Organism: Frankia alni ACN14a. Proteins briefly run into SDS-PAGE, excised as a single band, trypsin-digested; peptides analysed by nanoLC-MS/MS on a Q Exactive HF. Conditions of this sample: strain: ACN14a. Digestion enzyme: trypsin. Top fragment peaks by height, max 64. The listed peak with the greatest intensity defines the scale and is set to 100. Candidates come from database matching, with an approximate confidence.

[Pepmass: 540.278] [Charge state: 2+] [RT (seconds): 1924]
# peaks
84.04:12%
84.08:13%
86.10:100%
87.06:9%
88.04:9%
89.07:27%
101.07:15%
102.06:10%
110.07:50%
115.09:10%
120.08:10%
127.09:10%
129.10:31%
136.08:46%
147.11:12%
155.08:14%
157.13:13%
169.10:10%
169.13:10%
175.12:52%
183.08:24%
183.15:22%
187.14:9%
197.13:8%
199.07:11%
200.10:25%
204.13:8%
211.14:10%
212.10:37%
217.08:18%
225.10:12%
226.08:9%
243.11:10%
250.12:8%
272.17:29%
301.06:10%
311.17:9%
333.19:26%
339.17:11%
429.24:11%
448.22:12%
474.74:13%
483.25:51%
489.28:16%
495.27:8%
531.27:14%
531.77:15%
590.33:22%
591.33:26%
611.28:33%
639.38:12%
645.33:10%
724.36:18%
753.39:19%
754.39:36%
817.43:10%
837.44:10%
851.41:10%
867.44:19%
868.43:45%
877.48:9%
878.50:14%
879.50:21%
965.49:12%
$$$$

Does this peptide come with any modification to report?
No modification to report.

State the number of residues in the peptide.
It has 9 residues.

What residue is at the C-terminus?
It is arginine (R).

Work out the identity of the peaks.
mz,ion
175.12,y1
333.19,y3
448.22,y4
611.28,y5
724.36,y6
837.44,y7
243.11,b2
225.10,b2-H2O
226.08,b2-NH3
339.17,b3-NH3
101.07,a1
531.27,p-H2O++
531.77,p-NH3++
84.04,Imm-Q-NH3
86.10,Imm-L/I
87.06,Imm-N
88.04,Imm-D
136.08,Imm-Y

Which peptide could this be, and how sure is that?
QNLLYDGTR
Posterior probability: 0.99

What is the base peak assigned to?
The peak at m/z 86.10 is the ion Imm-L/I, which here means the immonium ion of leucine or isoleucine.

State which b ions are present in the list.
b2.

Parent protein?
HTH cro/C1-type domain-containing protein (FRAAL6593, Q0RBH0), residues 195 to 203.